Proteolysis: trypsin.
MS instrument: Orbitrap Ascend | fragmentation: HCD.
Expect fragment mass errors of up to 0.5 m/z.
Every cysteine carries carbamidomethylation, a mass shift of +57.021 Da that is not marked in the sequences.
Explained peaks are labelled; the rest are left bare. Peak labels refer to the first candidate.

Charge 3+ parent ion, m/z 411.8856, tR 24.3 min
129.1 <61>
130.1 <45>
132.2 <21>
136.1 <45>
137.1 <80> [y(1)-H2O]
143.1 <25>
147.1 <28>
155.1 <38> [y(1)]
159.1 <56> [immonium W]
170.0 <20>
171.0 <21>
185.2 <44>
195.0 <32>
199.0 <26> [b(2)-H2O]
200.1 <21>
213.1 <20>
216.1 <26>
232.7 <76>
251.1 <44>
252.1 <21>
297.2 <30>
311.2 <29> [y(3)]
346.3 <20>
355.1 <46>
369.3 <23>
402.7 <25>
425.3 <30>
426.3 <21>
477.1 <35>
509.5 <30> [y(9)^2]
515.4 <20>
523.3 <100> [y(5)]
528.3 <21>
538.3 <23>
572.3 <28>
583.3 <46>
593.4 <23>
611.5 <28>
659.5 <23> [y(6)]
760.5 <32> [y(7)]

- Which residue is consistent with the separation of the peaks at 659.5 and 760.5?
  Between the peaks lies a gap of 101.0, matching threonine (T), for which the residue mass is 101.0.

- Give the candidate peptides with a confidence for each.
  {"ESAWTK(+8)PDGVK(+8)": "high, 99%"}

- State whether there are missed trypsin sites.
  No.

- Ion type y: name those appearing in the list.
  y1, y3, y5, y6, y7 and y9.

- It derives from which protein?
  Transcription elongation regulator 1 (TCERG1, O14776), residues 156 to 166.